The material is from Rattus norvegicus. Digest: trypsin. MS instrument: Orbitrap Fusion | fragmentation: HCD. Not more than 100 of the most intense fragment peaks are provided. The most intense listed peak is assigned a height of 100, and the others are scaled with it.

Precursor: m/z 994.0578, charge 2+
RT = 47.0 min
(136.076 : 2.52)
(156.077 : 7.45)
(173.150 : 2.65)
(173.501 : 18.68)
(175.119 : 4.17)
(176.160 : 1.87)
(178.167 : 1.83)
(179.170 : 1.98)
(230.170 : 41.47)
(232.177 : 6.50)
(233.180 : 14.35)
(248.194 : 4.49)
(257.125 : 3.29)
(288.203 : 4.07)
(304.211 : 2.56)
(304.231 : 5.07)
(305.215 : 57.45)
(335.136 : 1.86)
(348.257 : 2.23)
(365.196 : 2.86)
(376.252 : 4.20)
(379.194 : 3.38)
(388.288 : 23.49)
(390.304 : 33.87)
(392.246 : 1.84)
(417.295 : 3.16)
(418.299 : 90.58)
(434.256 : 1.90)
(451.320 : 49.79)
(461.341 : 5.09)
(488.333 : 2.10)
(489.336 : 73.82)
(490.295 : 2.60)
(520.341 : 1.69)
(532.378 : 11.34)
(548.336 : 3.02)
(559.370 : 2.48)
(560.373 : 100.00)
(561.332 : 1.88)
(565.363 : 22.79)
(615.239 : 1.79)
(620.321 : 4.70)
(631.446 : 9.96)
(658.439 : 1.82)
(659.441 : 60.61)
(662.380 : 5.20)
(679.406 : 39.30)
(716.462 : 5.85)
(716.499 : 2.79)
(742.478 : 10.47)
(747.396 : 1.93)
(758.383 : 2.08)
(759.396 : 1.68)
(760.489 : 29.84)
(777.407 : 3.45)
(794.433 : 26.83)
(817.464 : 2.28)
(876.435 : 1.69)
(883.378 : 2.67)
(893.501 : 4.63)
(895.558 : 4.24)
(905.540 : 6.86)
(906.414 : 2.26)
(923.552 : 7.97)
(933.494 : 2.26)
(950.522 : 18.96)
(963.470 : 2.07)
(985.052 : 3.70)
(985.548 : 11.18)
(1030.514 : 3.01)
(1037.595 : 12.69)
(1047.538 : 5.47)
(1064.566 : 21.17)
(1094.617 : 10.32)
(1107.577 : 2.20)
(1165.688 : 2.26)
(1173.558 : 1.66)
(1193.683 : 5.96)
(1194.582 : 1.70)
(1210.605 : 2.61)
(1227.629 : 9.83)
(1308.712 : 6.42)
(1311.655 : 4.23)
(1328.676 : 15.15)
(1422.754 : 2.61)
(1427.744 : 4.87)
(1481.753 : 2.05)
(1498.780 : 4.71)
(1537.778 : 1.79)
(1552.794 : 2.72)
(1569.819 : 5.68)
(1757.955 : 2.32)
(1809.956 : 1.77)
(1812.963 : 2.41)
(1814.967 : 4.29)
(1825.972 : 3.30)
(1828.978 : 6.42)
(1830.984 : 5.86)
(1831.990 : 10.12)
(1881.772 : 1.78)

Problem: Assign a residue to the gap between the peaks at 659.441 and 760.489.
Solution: A gap of 101.048 fits threonine (T), residue mass 101.048.

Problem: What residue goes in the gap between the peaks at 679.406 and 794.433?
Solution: The match is aspartate (D): gap 115.027, residue mass 115.027.

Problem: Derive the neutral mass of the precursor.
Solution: Mass (neutral) 1986.101 Da, computed as (m/z − 1.00728) × 2.

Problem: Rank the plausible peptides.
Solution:
1. [TMTpro]-LAAVTYNGVDNNK[TMTpro] [99%]

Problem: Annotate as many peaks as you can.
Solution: immonium Y = 136.076, cleaved tag = 305.215, int YNG = 335.136, a1 = 390.304, b1 = 418.299, y1 = 451.320, a2 = 461.341, b2 = 489.336, a3 = 532.378, y2-NH3 = 548.336, b3 = 560.373, y2 = 565.363, a4 = 631.446, b4 = 659.441, y3-NH3 = 662.380, y3 = 679.406, b5-H2O = 742.478, b5 = 760.489, y4-NH3 = 777.407, y4 = 794.433, y5 = 893.501, a6 = 895.558, b6-H2O = 905.540, b6 = 923.552, y6-NH3 = 933.494, y6 = 950.522, precursor-H2O^2 = 985.052, precursor-NH3^2 = 985.548, b7 = 1037.595, y7-NH3 = 1047.538, y7 = 1064.566, b8 = 1094.617, a9 = 1165.688, b9 = 1193.683, y8-NH3 = 1210.605, y8 = 1227.629, b10 = 1308.712, y9-NH3 = 1311.655, y9 = 1328.676, b11 = 1422.754, y10 = 1427.744, y11-NH3 = 1481.753, y11 = 1498.780, y12-NH3 = 1552.794, y12 = 1569.819

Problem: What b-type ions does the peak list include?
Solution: b1, b2, b3, b4, b5, b6, b7, b8, b9, b10 and b11.

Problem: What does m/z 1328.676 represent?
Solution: m/z 1328.676 is identified as y9, representing the last 9 residues (TYNGVDNNK), charge 1+.

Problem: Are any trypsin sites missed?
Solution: Missed sites: 0.